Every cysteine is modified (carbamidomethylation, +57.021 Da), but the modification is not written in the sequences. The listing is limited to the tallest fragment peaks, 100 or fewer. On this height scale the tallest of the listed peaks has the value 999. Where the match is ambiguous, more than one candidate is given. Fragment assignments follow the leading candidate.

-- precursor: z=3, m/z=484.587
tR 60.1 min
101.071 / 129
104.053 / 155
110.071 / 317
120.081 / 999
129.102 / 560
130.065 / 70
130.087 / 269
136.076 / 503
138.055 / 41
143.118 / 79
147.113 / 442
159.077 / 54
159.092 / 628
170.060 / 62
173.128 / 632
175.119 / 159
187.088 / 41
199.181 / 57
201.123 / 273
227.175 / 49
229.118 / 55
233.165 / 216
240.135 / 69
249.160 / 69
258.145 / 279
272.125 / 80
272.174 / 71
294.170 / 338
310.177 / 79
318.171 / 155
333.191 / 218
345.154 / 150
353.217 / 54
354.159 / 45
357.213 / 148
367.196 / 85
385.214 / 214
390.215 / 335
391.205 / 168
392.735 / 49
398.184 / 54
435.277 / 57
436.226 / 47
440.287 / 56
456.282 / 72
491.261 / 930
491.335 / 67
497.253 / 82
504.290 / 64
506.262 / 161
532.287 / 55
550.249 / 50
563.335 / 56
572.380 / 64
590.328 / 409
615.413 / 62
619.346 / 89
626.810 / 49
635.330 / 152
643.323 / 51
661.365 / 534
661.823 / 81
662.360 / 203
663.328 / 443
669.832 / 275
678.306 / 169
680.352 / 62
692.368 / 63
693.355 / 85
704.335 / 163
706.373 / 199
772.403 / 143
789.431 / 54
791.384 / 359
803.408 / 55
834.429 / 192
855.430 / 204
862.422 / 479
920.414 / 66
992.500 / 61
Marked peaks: 147.113 y1 +K, 333.191 y2 +W, 390.215 y3 +G, 491.261 y4 +T, 590.328 y5 +V, 661.365 y6 +A, 789.431 y7 +Q, 669.832 y11(2+), 229.118 b2 +ID, 532.287 b4 +RF, 663.328 b5 +M, 791.384 b6 +Q, 862.422 b7 +A, 129.102 y1-H2O, 130.087 y1-NH3, 772.403 y7-NH3, 201.123 a2, 504.290 a4, 635.330 a5, 834.429 a7, 159.077 internal TG, 240.135 internal VTG-H2O, 258.145 internal VTG, 345.154 internal TGW, 101.071 Q immonium, 104.053 M immonium, 120.081 F immonium, 159.092 W immonium
Assignment: IDRFMQAVTGWK - almost certain, 99%
PTMs: none | Elemental formula: C66H102N18O17S | Theoretical neutral mass: 1450.7391 Da | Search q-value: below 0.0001 | Source protein: Angiotensinogen (AGT, P01019) | Precursor neutral mass: 1450.739 Da

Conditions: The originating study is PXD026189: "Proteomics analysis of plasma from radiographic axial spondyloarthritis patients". Derived from Homo sapiens. The sample: material: depleted plasma; treatment: adalimumab; clinical group: axial spondyloarthritis, non-responder. Protein digestion was performed with trypsin. The mass spectrometer was Q Exactive HF.